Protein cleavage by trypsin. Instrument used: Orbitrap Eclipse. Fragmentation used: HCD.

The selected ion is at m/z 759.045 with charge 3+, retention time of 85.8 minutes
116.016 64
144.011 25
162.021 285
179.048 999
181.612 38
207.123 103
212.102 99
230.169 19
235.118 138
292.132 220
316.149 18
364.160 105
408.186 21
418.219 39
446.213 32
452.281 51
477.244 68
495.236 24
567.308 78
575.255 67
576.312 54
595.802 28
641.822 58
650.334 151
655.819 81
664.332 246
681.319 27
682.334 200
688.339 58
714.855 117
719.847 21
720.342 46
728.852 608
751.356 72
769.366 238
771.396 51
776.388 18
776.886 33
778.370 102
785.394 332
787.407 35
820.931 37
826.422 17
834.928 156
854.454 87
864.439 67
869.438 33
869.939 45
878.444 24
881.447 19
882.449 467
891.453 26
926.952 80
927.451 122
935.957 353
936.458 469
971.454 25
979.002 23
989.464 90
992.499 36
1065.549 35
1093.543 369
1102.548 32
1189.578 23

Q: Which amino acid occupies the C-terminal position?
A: The residue is cysteine (C).

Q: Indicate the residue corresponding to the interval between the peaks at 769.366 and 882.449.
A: Difference 113.083, in line with leucine or isoleucine (L/I) (residue mass 113.084).

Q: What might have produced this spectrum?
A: [TMTpro]-FDDSLPNPHELVSDLLC[Carbamidomethyl]
Match probability: 99%

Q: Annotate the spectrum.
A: 179.05 [y1] | 728.85 [b10++] | 936.46 [b14++ isotope] | 882.45 [b5] | 1093.54 [b7] | 935.96 [b14++] | 785.39 [b11++] | 664.33 [b9++] | 769.37 [b4] | 292.13 [y2] | 682.33 [b3] | 834.93 [b12++] | 235.12 [int(PH)] | 927.45 [b14-NH3++] | 364.16 [int(PHE)] | 207.12 [int(PH-CO)] | 212.10 [int(PN)] | 854.45 [a5] | 655.82 [b9-NH3++] | 926.95 [b14-H2O++] | 567.31 [b2] | 751.36 [b4-H2O] | 477.24 [int(PHEL)] | 575.26 [int(PNPHE)] | 864.44 [b5-H2O] | 688.34 [int(PNPHEL)] | 576.31 [int(PHELV)] | 452.28 [b1] | 720.34 [b10-NH3++] | 869.94 [b13-H2O++ isotope] | 992.50 [b15++] | 1065.55 [a7] | 869.44 [b13-H2O++] | 776.89 [b11-NH3++] | 446.21 [int(PNPH)] | 878.44 [b13++] | 719.85 [b10-H2O++] | 316.15 [int(DSL)] | 776.39 [b11-H2O++] | 826.42 [b12-NH3++]

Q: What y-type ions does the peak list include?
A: y1 and y2.